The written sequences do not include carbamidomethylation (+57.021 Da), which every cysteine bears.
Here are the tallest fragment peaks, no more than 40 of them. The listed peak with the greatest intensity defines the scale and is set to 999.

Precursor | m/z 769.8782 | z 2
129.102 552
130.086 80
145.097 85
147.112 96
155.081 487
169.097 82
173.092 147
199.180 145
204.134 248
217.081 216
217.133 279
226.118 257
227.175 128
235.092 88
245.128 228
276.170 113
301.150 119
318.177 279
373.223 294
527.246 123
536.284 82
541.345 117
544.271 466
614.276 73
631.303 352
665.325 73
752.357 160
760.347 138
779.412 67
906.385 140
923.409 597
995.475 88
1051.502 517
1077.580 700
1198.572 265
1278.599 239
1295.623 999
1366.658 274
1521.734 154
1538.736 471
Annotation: 147.112 y1 +K, 204.134 y2 +G, 318.177 y3 +N, 544.271 y5 +PE, 631.303 y6 +S, 760.347 y7 +E, 923.409 y8 +Y, 1051.502 y9 +K, 1198.572 y10 +F, 1295.623 y11 +P, 1366.658 y12 +A, 173.092 b2 +AT, 779.412 b7, 995.475 b9 +ES, 129.102 y1-H2O, 130.086 y1-NH3, 301.150 y3-NH3, 527.246 y5-NH3, 614.276 y6-NH3, 906.385 y8-NH3, 1278.599 y11-NH3, 155.081 b2-H2O, 226.118 b3-H2O, 145.097 a2, 1538.736 precursor, 169.097 int(AP), 217.081 int(ES), 217.133 int(PF-CO), 245.128 int(PF), 276.170 int(FK), 373.223 int(PFK), 536.284 int(PFKY), 665.325 int(PFKYE), 752.357 int(PFKYES)
Matches:
1. ATAPFKYESPENGK (0.99)
Modified residues: none; Molecular formula: C69H103N17O23; Explained intensity: 87%; Cleavages seen: 11 of 13; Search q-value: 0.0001; Species: Homo sapiens; Observed mass: 1537.742 Da

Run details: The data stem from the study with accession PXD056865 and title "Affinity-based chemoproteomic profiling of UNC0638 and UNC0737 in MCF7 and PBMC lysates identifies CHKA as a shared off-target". Sample organism: Homo sapiens. The digesting enzyme was trypsin. Instrument for these spectra: Q Exactive. Fragments with a clear isotope pattern were recalculated as singly charged ions.